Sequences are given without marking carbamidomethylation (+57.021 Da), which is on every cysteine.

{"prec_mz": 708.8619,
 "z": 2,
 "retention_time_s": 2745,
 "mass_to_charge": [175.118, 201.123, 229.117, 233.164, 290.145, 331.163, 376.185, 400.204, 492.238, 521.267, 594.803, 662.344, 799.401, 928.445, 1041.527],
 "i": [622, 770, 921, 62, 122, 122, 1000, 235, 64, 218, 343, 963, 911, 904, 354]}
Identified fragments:
* 175.12 = y1 +R
* 290.15 = y2 +N[+0.9840]
* 492.24 = y4 +TT
* 662.34 = y6 +GL
* 799.40 = y7 +H
* 400.20 = y7(2+)
* 928.45 = y8 +Q[+0.9840]
* 1041.53 = y9 +I
* 521.27 = y9(2+)
* 594.80 = y10(2+) +F
* 229.12 = b2 +DL
* 376.19 = b3 +F
* 201.12 = a2
Ranked matches:
- DLFIQ[+0.9840]HGLTTN[+0.9840]R	99%
Elemental formula: C62H97N17O21; Error: +3.4 ppm; Cleavages seen: 8 of 11; Measured neutral mass: 1415.709 Da; Residues whose order the peaks leave open: D1-L2, G7-L8

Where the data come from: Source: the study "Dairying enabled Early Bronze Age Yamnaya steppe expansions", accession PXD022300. Experimental condition: organism: Homo sapiens; material: dental calculus (ancient). The protein sample was treated with trypsin for digestion. Instrument used: Q Exactive HF.